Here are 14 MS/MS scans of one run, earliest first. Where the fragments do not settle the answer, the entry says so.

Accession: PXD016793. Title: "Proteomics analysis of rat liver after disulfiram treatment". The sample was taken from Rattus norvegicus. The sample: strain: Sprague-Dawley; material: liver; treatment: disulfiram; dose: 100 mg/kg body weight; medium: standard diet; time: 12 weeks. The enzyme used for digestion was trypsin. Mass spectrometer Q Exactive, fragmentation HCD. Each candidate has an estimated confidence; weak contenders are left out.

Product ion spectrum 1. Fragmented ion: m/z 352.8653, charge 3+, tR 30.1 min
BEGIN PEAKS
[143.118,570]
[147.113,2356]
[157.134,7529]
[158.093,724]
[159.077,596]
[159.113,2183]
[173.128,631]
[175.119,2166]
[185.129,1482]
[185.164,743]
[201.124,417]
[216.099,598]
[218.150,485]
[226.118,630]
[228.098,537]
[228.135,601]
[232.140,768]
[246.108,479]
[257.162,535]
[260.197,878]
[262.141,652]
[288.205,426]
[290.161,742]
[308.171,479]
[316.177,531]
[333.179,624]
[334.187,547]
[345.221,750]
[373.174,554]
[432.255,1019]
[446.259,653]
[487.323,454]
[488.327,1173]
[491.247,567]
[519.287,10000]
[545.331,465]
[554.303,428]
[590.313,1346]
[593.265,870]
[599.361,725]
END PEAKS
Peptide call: SVRPNLQDK [highly likely]
Mods: none; Formula: C44H77N15O15; Precursor error: +1.6 ppm; Backbone bonds with an ion: 3 of 8; Measured neutral mass: 1055.574 Da
Assigned peaks:
BEGIN PEAKS
[143.118,570] n/a
[147.113,2356] y1
[157.134,7529] n/a
[158.093,724] n/a
[159.077,596] n/a
[159.113,2183] a2
[173.128,631] n/a
[175.119,2166] n/a
[185.129,1482] n/a
[185.164,743] n/a
[201.124,417] n/a
[216.099,598] n/a
[218.150,485] n/a
[226.118,630] n/a
[228.098,537] n/a
[228.135,601] n/a
[232.140,768] n/a
[246.108,479] n/a
[257.162,535] n/a
[260.197,878] n/a
[262.141,652] y2
[288.205,426] n/a
[290.161,742] n/a
[308.171,479] n/a
[316.177,531] n/a
[333.179,624] n/a
[334.187,547] n/a
[345.221,750] n/a
[373.174,554] y3-NH3
[432.255,1019] n/a
[446.259,653] n/a
[487.323,454] n/a
[488.327,1173] n/a
[491.247,567] n/a
[519.287,10000] n/a
[545.331,465] n/a
[554.303,428] b5
[590.313,1346] n/a
[593.265,870] n/a
[599.361,725] n/a
END PEAKS

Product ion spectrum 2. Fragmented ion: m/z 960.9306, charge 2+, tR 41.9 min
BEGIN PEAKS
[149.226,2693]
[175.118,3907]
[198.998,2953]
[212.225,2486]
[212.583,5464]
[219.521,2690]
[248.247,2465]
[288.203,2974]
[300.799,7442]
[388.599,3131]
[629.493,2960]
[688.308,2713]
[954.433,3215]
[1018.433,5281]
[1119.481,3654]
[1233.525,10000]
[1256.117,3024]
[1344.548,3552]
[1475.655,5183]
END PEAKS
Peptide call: ASVSTNQNTDENDQELR [highly likely]
Mods: none; Formula: C74H121N25O35; Precursor error: +0.5 ppm; Backbone bonds with an ion: 6 of 16; Measured neutral mass: 1919.847 Da
Assigned peaks:
BEGIN PEAKS
[149.226,2693] n/a
[175.118,3907] y1
[198.998,2953] n/a
[212.225,2486] n/a
[212.583,5464] n/a
[219.521,2690] n/a
[248.247,2465] n/a
[288.203,2974] y2
[300.799,7442] n/a
[388.599,3131] n/a
[629.493,2960] n/a
[688.308,2713] n/a
[954.433,3215] n/a
[1018.433,5281] b10
[1119.481,3654] y9
[1233.525,10000] y10
[1256.117,3024] n/a
[1344.548,3552] y11-NH3
[1475.655,5183] y12
END PEAKS

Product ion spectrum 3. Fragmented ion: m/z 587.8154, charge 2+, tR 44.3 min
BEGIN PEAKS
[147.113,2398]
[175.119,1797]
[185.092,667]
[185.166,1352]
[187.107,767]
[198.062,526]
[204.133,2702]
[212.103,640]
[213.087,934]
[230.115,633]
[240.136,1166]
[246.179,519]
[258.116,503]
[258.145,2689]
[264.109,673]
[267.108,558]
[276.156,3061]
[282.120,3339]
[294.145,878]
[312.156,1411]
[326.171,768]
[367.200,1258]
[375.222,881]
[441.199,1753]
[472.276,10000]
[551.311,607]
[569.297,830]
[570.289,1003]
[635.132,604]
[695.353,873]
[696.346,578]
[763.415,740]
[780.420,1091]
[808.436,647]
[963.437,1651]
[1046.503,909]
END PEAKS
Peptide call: SGHIQTALYGK [almost certain]
Mods: none; Formula: C52H83N15O16; Precursor error: +1.7 ppm; Backbone bonds with an ion: 7 of 10; Measured neutral mass: 1173.616 Da
Assigned peaks:
BEGIN PEAKS
[147.113,2398] y1
[175.119,1797] n/a
[185.092,667] n/a
[185.166,1352] n/a
[187.107,767] y2-NH3
[198.062,526] n/a
[204.133,2702] y2
[212.103,640] n/a
[213.087,934] n/a
[230.115,633] n/a
[240.136,1166] n/a
[246.179,519] n/a
[258.116,503] n/a
[258.145,2689] n/a
[264.109,673] b3-H2O
[267.108,558] n/a
[276.156,3061] n/a
[282.120,3339] b3
[294.145,878] n/a
[312.156,1411] n/a
[326.171,768] n/a
[367.200,1258] y3
[375.222,881] n/a
[441.199,1753] n/a
[472.276,10000] n/a
[551.311,607] y5
[569.297,830] n/a
[570.289,1003] n/a
[635.132,604] n/a
[695.353,873] b7
[696.346,578] n/a
[763.415,740] n/a
[780.420,1091] y7
[808.436,647] b8
[963.437,1651] n/a
[1046.503,909] n/a
END PEAKS

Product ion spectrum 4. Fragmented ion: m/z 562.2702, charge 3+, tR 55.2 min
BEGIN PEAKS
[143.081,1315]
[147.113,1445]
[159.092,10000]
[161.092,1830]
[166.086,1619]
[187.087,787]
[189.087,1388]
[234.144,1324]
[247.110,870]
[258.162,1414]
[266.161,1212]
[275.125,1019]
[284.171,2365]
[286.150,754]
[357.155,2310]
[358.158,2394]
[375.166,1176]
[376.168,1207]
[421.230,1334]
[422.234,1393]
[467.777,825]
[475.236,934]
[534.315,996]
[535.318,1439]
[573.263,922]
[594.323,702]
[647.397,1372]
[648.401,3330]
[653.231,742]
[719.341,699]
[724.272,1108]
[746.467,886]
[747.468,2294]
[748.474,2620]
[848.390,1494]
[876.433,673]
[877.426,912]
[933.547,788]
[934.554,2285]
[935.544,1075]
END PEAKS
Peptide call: GSDKGQFNEQNFVSK [highly likely]
Mods: none; Formula: C72H109N21O26; Precursor error: +2.1 ppm; Backbone bonds with an ion: 4 of 14; Measured neutral mass: 1683.789 Da
Assigned peaks:
BEGIN PEAKS
[143.081,1315] n/a
[147.113,1445] y1
[159.092,10000] n/a
[161.092,1830] n/a
[166.086,1619] n/a
[187.087,787] n/a
[189.087,1388] n/a
[234.144,1324] y2
[247.110,870] n/a
[258.162,1414] n/a
[266.161,1212] n/a
[275.125,1019] n/a
[284.171,2365] n/a
[286.150,754] n/a
[357.155,2310] n/a
[358.158,2394] n/a
[375.166,1176] n/a
[376.168,1207] n/a
[421.230,1334] n/a
[422.234,1393] n/a
[467.777,825] n/a
[475.236,934] n/a
[534.315,996] n/a
[535.318,1439] n/a
[573.263,922] b6
[594.323,702] y5
[647.397,1372] n/a
[648.401,3330] n/a
[653.231,742] n/a
[719.341,699] n/a
[724.272,1108] n/a
[746.467,886] n/a
[747.468,2294] n/a
[748.474,2620] n/a
[848.390,1494] n/a
[876.433,673] n/a
[877.426,912] n/a
[933.547,788] n/a
[934.554,2285] n/a
[935.544,1075] n/a
END PEAKS

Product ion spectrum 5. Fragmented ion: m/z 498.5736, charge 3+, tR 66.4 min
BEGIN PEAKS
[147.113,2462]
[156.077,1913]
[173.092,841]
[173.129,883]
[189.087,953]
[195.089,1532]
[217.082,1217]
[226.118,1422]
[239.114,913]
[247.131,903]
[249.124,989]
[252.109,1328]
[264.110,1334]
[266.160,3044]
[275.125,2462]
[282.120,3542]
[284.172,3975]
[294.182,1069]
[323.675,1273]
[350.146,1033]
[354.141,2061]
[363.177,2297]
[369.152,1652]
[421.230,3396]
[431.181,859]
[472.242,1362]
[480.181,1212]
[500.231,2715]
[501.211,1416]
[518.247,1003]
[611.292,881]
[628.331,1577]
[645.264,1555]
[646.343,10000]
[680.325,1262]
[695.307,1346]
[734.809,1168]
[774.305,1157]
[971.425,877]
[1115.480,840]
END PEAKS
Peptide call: NHFTVSQAEAFDK [highly likely]
Mods: none; Formula: C66H96N18O22; Precursor error: +2.9 ppm; Backbone bonds with an ion: 4 of 12; Measured neutral mass: 1492.699 Da
Assigned peaks:
BEGIN PEAKS
[147.113,2462] y1
[156.077,1913] n/a
[173.092,841] n/a
[173.129,883] n/a
[189.087,953] n/a
[195.089,1532] n/a
[217.082,1217] n/a
[226.118,1422] n/a
[239.114,913] n/a
[247.131,903] n/a
[249.124,989] n/a
[252.109,1328] b2
[264.110,1334] n/a
[266.160,3044] n/a
[275.125,2462] n/a
[282.120,3542] n/a
[284.172,3975] n/a
[294.182,1069] n/a
[323.675,1273] n/a
[350.146,1033] n/a
[354.141,2061] n/a
[363.177,2297] n/a
[369.152,1652] n/a
[421.230,3396] n/a
[431.181,859] n/a
[472.242,1362] n/a
[480.181,1212] n/a
[500.231,2715] b4
[501.211,1416] n/a
[518.247,1003] n/a
[611.292,881] n/a
[628.331,1577] n/a
[645.264,1555] n/a
[646.343,10000] n/a
[680.325,1262] y6
[695.307,1346] n/a
[734.809,1168] n/a
[774.305,1157] n/a
[971.425,877] n/a
[1115.480,840] n/a
END PEAKS

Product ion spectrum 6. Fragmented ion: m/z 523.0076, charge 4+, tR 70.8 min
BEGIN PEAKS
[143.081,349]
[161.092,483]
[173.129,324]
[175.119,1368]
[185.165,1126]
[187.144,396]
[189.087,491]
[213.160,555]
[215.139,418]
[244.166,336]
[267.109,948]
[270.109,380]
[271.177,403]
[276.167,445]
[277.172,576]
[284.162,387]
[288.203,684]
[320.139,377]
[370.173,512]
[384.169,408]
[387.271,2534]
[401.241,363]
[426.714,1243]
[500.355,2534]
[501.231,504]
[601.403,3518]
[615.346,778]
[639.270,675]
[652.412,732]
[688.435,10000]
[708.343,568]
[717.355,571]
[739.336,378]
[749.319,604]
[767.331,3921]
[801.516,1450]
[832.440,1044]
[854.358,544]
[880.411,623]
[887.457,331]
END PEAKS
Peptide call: HREEGVPGDPGAGLEDNLAR [highly likely]
Mods: none; Formula: C86H137N29O32; Precursor error: +1.4 ppm; Backbone bonds with an ion: 4 of 19; Measured neutral mass: 2088.001 Da
Assigned peaks:
BEGIN PEAKS
[143.081,349] n/a
[161.092,483] n/a
[173.129,324] n/a
[175.119,1368] y1
[185.165,1126] n/a
[187.144,396] n/a
[189.087,491] n/a
[213.160,555] n/a
[215.139,418] n/a
[244.166,336] n/a
[267.109,948] n/a
[270.109,380] n/a
[271.177,403] n/a
[276.167,445] n/a
[277.172,576] n/a
[284.162,387] n/a
[288.203,684] n/a
[320.139,377] n/a
[370.173,512] n/a
[384.169,408] n/a
[387.271,2534] n/a
[401.241,363] n/a
[426.714,1243] n/a
[500.355,2534] n/a
[501.231,504] n/a
[601.403,3518] n/a
[615.346,778] n/a
[639.270,675] n/a
[652.412,732] n/a
[688.435,10000] n/a
[708.343,568] b6
[717.355,571] y6
[739.336,378] n/a
[749.319,604] n/a
[767.331,3921] n/a
[801.516,1450] n/a
[832.440,1044] n/a
[854.358,544] n/a
[880.411,623] n/a
[887.457,331] y8
END PEAKS
Looks chimeric with: HEKEDGAISTIVLR (3+, m/z 523.29): b2 267.109, y2 288.203, y3 387.271, y4 500.355, y5 601.403, b5 639.270, y6 688.435, b7 767.331, y7 801.516, b8 880.411

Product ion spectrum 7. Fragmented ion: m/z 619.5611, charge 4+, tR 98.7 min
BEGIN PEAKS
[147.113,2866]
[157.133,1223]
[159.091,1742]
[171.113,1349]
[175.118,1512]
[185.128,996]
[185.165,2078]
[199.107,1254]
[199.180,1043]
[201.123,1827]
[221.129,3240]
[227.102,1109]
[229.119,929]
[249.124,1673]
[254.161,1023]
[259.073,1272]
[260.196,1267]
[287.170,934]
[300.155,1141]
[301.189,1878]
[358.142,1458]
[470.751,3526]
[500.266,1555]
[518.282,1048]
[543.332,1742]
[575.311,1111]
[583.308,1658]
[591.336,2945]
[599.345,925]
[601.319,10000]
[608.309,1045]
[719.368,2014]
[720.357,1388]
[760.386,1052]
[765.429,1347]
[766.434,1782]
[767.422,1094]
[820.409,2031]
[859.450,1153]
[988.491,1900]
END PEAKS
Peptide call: ALKPPC[+57.0215]DLSMQSVEVTGTTEGVR [about even]
Measured neutral mass: 2474.215 Da
Assigned peaks:
BEGIN PEAKS
[147.113,2866] n/a
[157.133,1223] a2
[159.091,1742] n/a
[171.113,1349] n/a
[175.118,1512] y1
[185.128,996] b2
[185.165,2078] n/a
[199.107,1254] n/a
[199.180,1043] n/a
[201.123,1827] n/a
[221.129,3240] n/a
[227.102,1109] n/a
[229.119,929] n/a
[249.124,1673] n/a
[254.161,1023] n/a
[259.073,1272] n/a
[260.196,1267] n/a
[287.170,934] n/a
[300.155,1141] n/a
[301.189,1878] n/a
[358.142,1458] n/a
[470.751,3526] n/a
[500.266,1555] n/a
[518.282,1048] n/a
[543.332,1742] n/a
[575.311,1111] n/a
[583.308,1658] n/a
[591.336,2945] n/a
[599.345,925] n/a
[601.319,10000] n/a
[608.309,1045] n/a
[719.368,2014] y7
[720.357,1388] n/a
[760.386,1052] n/a
[765.429,1347] n/a
[766.434,1782] n/a
[767.422,1094] n/a
[820.409,2031] y8
[859.450,1153] n/a
[988.491,1900] n/a
END PEAKS

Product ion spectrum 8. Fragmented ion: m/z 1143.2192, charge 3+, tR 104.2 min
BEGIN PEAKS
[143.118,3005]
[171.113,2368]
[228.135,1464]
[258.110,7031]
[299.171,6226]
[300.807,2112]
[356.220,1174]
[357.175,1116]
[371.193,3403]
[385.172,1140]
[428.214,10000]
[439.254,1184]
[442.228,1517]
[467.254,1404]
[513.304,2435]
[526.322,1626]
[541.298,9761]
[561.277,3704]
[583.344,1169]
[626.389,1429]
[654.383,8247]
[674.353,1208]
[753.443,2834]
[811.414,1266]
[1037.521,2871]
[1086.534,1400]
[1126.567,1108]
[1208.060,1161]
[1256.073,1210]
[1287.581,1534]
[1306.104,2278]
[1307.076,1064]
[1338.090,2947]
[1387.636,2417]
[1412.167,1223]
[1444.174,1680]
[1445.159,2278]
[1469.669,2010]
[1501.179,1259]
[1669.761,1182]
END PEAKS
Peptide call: AVQELLVTC[+57.0215]GEDTADRPEM[+15.9949]PIFQHIGYGHK [highly likely]
Mods: carbamidomethylation on C9 and oxidation on M19; Formula: C149H231N41O48S2; Precursor error: +0.6 ppm; Backbone bonds with an ion: 11 of 29; Measured neutral mass: 3426.636 Da
Assigned peaks:
BEGIN PEAKS
[143.118,3005] a2
[171.113,2368] b2
[228.135,1464] internal-VQ
[258.110,7031] internal-QE
[299.171,6226] b3
[300.807,2112] n/a
[356.220,1174] internal-ELL
[357.175,1116] internal-VQE
[371.193,3403] internal-QEL
[385.172,1140] n/a
[428.214,10000] b4
[439.254,1184] n/a
[442.228,1517] n/a
[467.254,1404] n/a
[513.304,2435] a5
[526.322,1626] n/a
[541.298,9761] b5
[561.277,3704] y5
[583.344,1169] n/a
[626.389,1429] a6
[654.383,8247] b6
[674.353,1208] y6
[753.443,2834] b7
[811.414,1266] y7
[1037.521,2871] n/a
[1086.534,1400] y9
[1126.567,1108] n/a
[1208.060,1161] n/a
[1256.073,1210] n/a
[1287.581,1534] y22^2+
[1306.104,2278] y23-CH4SO^2+
[1307.076,1064] n/a
[1338.090,2947] y23^2+
[1387.636,2417] y24^2+
[1412.167,1223] n/a
[1444.174,1680] y25^2+
[1445.159,2278] n/a
[1469.669,2010] b14-H2O
[1501.179,1259] n/a
[1669.761,1182] n/a
END PEAKS

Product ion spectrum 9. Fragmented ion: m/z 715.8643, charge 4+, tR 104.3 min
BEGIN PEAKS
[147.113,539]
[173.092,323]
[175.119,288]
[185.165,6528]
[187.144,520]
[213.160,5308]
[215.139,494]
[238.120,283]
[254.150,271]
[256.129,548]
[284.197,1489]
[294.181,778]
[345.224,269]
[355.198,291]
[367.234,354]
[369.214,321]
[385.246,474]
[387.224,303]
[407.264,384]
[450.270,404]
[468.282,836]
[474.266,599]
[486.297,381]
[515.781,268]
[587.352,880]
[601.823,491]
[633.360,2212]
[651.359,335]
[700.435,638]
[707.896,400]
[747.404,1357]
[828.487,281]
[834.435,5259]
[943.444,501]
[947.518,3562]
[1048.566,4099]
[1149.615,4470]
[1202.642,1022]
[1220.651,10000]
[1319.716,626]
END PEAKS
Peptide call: IVEFHHSHIGQTPAESDFQLLEVAR [highly likely]
Mods: none; Formula: C128H194N36O39; Precursor error: -0.8 ppm; Backbone bonds with an ion: 8 of 24; Measured neutral mass: 2859.428 Da
Assigned peaks:
BEGIN PEAKS
[147.113,539] n/a
[173.092,323] n/a
[175.119,288] y1
[185.165,6528] a2
[187.144,520] n/a
[213.160,5308] b2
[215.139,494] n/a
[238.120,283] n/a
[254.150,271] n/a
[256.129,548] n/a
[284.197,1489] n/a
[294.181,778] y5^2+
[345.224,269] y3
[355.198,291] n/a
[367.234,354] n/a
[369.214,321] n/a
[385.246,474] n/a
[387.224,303] n/a
[407.264,384] n/a
[450.270,404] n/a
[468.282,836] n/a
[474.266,599] y4
[486.297,381] n/a
[515.781,268] n/a
[587.352,880] y5
[601.823,491] n/a
[633.360,2212] n/a
[651.359,335] n/a
[700.435,638] y6
[707.896,400] n/a
[747.404,1357] n/a
[828.487,281] y7
[834.435,5259] n/a
[943.444,501] b17^2+
[947.518,3562] n/a
[1048.566,4099] n/a
[1149.615,4470] n/a
[1202.642,1022] n/a
[1220.651,10000] n/a
[1319.716,626] n/a
END PEAKS

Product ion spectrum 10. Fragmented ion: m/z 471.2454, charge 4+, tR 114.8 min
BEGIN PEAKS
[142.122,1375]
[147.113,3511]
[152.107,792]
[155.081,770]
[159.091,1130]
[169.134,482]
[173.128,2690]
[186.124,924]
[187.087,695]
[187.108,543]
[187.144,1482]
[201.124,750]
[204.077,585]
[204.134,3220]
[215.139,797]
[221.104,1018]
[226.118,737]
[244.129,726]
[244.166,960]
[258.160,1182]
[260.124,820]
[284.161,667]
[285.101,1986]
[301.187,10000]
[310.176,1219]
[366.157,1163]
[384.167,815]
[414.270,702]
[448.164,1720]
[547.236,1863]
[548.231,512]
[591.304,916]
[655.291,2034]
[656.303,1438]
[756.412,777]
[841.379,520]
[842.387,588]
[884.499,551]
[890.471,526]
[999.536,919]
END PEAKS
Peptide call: HM[+15.9949]YVFGDFKDVLIPGK [highly likely]
Mods: oxidation on M2; Formula: C89H132N20O23S; Precursor error: +1.6 ppm; Backbone bonds with an ion: 7 of 15; Measured neutral mass: 1880.952 Da
Assigned peaks:
BEGIN PEAKS
[142.122,1375] n/a
[147.113,3511] y1
[152.107,792] n/a
[155.081,770] internal-PG
[159.091,1130] n/a
[169.134,482] n/a
[173.128,2690] n/a
[186.124,924] y2-H2O
[187.087,695] n/a
[187.108,543] y2-NH3
[187.144,1482] n/a
[201.124,750] n/a
[204.077,585] n/a
[204.134,3220] y2
[215.139,797] n/a
[221.104,1018] b2-CH4SO
[226.118,737] n/a
[244.129,726] internal-KD
[244.166,960] n/a
[258.160,1182] n/a
[260.124,820] n/a
[284.161,667] y3-NH3
[285.101,1986] b2
[301.187,10000] y3
[310.176,1219] n/a
[366.157,1163] n/a
[384.167,815] b3-CH4SO
[414.270,702] y4
[448.164,1720] b3
[547.236,1863] b4
[548.231,512] n/a
[591.304,916] n/a
[655.291,2034] n/a
[656.303,1438] n/a
[756.412,777] n/a
[841.379,520] n/a
[842.387,588] n/a
[884.499,551] n/a
[890.471,526] n/a
[999.536,919] n/a
END PEAKS

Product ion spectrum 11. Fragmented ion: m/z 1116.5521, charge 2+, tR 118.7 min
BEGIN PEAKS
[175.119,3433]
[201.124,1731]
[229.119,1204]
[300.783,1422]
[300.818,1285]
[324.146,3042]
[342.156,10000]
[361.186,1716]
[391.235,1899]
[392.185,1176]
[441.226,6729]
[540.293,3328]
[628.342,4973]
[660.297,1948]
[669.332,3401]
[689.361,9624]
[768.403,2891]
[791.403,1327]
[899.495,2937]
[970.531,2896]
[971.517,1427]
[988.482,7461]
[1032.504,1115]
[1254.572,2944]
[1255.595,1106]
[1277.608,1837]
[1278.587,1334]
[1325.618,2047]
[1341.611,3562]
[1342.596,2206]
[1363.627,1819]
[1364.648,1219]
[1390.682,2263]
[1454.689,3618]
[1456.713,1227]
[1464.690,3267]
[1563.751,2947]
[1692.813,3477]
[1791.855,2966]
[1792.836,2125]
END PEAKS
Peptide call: GFHVVEVTYDDAPIPNSPFK [almost certain]
Mods: none; Formula: C104H150N24O31; Precursor error: -0.1 ppm; Backbone bonds with an ion: 11 of 19; Measured neutral mass: 2231.090 Da
Assigned peaks:
BEGIN PEAKS
[175.119,3433] n/a
[201.124,1731] internal-VT
[229.119,1204] n/a
[300.783,1422] n/a
[300.818,1285] n/a
[324.146,3042] b3-H2O
[342.156,10000] b3
[361.186,1716] n/a
[391.235,1899] y3
[392.185,1176] n/a
[441.226,6729] b4
[540.293,3328] b5
[628.342,4973] n/a
[660.297,1948] n/a
[669.332,3401] b6
[689.361,9624] y6
[768.403,2891] b7
[791.403,1327] n/a
[899.495,2937] y8
[970.531,2896] y9
[971.517,1427] n/a
[988.482,7461] n/a
[1032.504,1115] b9
[1254.572,2944] n/a
[1255.595,1106] n/a
[1277.608,1837] n/a
[1278.587,1334] n/a
[1325.618,2047] n/a
[1341.611,3562] n/a
[1342.596,2206] n/a
[1363.627,1819] y12
[1364.648,1219] n/a
[1390.682,2263] n/a
[1454.689,3618] n/a
[1456.713,1227] n/a
[1464.690,3267] y13
[1563.751,2947] y14
[1692.813,3477] y15
[1791.855,2966] y16
[1792.836,2125] n/a
END PEAKS
Looks chimeric with: DLYANTVLSGGTTM[+15.9949]YPGIADR (2+, m/z 1116.04): y1 175.119, b2 229.119, y6 628.342, y7 791.403, y12 1254.572, y13 1341.611, y14 1454.689

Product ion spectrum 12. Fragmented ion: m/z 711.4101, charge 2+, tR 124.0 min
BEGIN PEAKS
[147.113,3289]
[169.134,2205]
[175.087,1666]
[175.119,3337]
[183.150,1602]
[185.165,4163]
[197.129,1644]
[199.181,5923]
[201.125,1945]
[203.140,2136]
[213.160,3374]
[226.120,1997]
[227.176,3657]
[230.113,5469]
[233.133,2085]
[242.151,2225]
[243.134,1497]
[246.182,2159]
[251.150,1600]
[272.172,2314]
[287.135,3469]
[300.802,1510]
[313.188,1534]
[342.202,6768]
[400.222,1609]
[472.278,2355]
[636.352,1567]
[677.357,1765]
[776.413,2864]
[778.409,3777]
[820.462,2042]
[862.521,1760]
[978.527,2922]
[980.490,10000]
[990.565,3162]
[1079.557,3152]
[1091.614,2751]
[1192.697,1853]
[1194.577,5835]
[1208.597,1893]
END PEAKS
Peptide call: TQGLLASHGLLQLA [highly likely]
Mods: none; Formula: C63H108N18O19; Precursor error: +1.3 ppm; Backbone bonds with an ion: 6 of 13; Measured neutral mass: 1420.806 Da
Assigned peaks:
BEGIN PEAKS
[147.113,3289] n/a
[169.134,2205] n/a
[175.087,1666] n/a
[175.119,3337] n/a
[183.150,1602] n/a
[185.165,4163] n/a
[197.129,1644] n/a
[199.181,5923] n/a
[201.125,1945] n/a
[203.140,2136] y2
[213.160,3374] n/a
[226.120,1997] n/a
[227.176,3657] n/a
[230.113,5469] b2
[233.133,2085] n/a
[242.151,2225] n/a
[243.134,1497] n/a
[246.182,2159] n/a
[251.150,1600] n/a
[272.172,2314] n/a
[287.135,3469] b3
[300.802,1510] n/a
[313.188,1534] y3-H2O
[342.202,6768] n/a
[400.222,1609] b4
[472.278,2355] n/a
[636.352,1567] n/a
[677.357,1765] n/a
[776.413,2864] n/a
[778.409,3777] n/a
[820.462,2042] y8-H2O
[862.521,1760] n/a
[978.527,2922] b10
[980.490,10000] n/a
[990.565,3162] n/a
[1079.557,3152] n/a
[1091.614,2751] b11
[1192.697,1853] y12
[1194.577,5835] n/a
[1208.597,1893] n/a
END PEAKS

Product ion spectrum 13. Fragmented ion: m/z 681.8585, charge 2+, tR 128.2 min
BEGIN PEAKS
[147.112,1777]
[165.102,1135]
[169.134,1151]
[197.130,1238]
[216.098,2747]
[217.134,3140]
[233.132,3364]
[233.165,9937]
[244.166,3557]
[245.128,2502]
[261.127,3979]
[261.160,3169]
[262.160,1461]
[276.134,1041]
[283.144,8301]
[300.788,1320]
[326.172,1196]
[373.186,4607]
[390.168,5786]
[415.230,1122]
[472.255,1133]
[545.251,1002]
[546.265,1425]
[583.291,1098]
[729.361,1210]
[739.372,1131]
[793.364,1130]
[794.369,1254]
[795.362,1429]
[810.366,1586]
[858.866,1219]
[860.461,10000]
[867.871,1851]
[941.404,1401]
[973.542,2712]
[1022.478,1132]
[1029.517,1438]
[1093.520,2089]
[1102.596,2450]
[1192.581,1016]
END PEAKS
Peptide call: M[+15.9949]LELPEAFLAGR [highly likely]
Mods: oxidation on M1; Formula: C61H99N15O18S; Precursor error: +0.8 ppm; Backbone bonds with an ion: 4 of 11; Measured neutral mass: 1361.702 Da
Assigned peaks:
BEGIN PEAKS
[147.112,1777] n/a
[165.102,1135] n/a
[169.134,1151] n/a
[197.130,1238] b2-CH4SO
[216.098,2747] n/a
[217.134,3140] n/a
[233.132,3364] a2
[233.165,9937] n/a
[244.166,3557] n/a
[245.128,2502] n/a
[261.127,3979] b2
[261.160,3169] n/a
[262.160,1461] n/a
[276.134,1041] n/a
[283.144,8301] n/a
[300.788,1320] n/a
[326.172,1196] b3-CH4SO
[373.186,4607] n/a
[390.168,5786] b3
[415.230,1122] n/a
[472.255,1133] n/a
[545.251,1002] n/a
[546.265,1425] n/a
[583.291,1098] n/a
[729.361,1210] b6
[739.372,1131] n/a
[793.364,1130] n/a
[794.369,1254] n/a
[795.362,1429] n/a
[810.366,1586] n/a
[858.866,1219] n/a
[860.461,10000] y8
[867.871,1851] n/a
[941.404,1401] n/a
[973.542,2712] y9
[1022.478,1132] n/a
[1029.517,1438] n/a
[1093.520,2089] n/a
[1102.596,2450] y10
[1192.581,1016] n/a
END PEAKS

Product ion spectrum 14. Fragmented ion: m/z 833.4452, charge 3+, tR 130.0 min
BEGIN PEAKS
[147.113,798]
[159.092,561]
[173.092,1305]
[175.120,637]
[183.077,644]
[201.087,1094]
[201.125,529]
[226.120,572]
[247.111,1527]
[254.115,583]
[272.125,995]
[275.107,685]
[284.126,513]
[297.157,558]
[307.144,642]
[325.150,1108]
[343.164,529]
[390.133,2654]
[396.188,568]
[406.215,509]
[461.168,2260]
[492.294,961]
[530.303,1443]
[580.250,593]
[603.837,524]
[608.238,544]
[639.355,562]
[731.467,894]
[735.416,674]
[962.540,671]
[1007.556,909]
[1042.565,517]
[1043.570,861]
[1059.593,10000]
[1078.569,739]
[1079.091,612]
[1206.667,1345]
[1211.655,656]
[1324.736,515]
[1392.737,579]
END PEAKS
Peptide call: EAAAAATAEFLQLHLESVEELKK [highly likely]
Mods: none; Formula: C111H180N28O37; Precursor error: +2.9 ppm; Backbone bonds with an ion: 7 of 22; Measured neutral mass: 2497.314 Da
Assigned peaks:
BEGIN PEAKS
[147.113,798] y1
[159.092,561] n/a
[173.092,1305] a2
[175.120,637] n/a
[183.077,644] b2-H2O
[201.087,1094] b2
[201.125,529] n/a
[226.120,572] n/a
[247.111,1527] n/a
[254.115,583] b3-H2O
[272.125,995] b3
[275.107,685] n/a
[284.126,513] n/a
[297.157,558] n/a
[307.144,642] n/a
[325.150,1108] b4-H2O
[343.164,529] b4
[390.133,2654] n/a
[396.188,568] b5-H2O
[406.215,509] n/a
[461.168,2260] n/a
[492.294,961] internal-LQLH
[530.303,1443] n/a
[580.250,593] n/a
[603.837,524] n/a
[608.238,544] n/a
[639.355,562] n/a
[731.467,894] n/a
[735.416,674] n/a
[962.540,671] n/a
[1007.556,909] y17^2+
[1042.565,517] n/a
[1043.570,861] n/a
[1059.593,10000] n/a
[1078.569,739] y19^2+
[1079.091,612] n/a
[1206.667,1345] n/a
[1211.655,656] y10
[1324.736,515] y11
[1392.737,579] n/a
END PEAKS